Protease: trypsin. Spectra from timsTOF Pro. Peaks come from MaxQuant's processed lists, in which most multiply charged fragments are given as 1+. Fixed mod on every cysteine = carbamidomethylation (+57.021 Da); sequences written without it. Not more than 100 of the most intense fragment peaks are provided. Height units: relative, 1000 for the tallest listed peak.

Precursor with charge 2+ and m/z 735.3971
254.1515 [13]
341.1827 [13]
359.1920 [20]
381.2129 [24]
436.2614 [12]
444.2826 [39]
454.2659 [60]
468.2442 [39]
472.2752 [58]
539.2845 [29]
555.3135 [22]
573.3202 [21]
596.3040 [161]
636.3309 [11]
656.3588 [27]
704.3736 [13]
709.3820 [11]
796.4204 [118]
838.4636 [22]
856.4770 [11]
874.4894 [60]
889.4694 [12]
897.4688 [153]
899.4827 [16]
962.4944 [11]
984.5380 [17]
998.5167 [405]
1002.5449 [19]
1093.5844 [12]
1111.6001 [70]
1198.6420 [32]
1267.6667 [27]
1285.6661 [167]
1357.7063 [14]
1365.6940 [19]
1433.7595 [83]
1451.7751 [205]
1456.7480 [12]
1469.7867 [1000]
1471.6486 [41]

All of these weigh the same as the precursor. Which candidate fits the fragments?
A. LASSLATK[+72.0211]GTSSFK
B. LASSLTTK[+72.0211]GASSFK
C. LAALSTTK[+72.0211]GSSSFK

B

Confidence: 90%
Labelled peaks:
254.15 b3-H2O
341.18 b4-H2O
359.19 b4
381.21 y3
444.28 a5
454.27 b5-H2O
468.24 y4
472.28 b5
539.28 y5
555.31 b6-H2O
573.32 b6
596.30 y6
656.36 b7-H2O
796.42 y7
856.48 b8-H2O
874.49 b8
897.47 y8
984.54 b10-H2O
998.52 y9
1002.54 b10
1093.58 y10-H2O
1111.60 y10
1198.64 y11
1267.67 y12-H2O
1285.67 y12
1469.79 precursor